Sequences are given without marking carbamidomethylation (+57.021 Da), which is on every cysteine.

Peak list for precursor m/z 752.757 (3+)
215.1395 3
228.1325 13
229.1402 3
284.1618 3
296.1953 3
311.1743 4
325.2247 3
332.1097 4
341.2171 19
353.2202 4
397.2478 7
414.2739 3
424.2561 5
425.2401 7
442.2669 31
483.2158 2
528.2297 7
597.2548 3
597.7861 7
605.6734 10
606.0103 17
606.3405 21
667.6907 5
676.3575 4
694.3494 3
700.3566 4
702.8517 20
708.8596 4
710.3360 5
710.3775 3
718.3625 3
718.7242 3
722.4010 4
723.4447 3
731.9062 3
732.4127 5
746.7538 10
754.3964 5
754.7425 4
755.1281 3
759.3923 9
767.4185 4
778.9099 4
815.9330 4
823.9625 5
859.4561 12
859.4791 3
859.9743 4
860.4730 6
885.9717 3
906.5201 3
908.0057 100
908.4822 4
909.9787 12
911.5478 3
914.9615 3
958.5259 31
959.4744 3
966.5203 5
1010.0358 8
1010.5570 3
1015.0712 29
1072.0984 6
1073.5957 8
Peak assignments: -
Proposed sequence: unknown
Observed mass: 2255.249 Da

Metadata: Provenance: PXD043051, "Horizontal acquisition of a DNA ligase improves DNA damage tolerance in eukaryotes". The sample material stems from Adineta vaga. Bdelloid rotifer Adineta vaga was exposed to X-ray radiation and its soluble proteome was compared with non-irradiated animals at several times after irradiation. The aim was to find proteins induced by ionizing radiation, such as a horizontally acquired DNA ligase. Sample details: material: whole animal soluble protein extract. Protein digestion was performed with trypsin. The instrument was timsTOF Pro.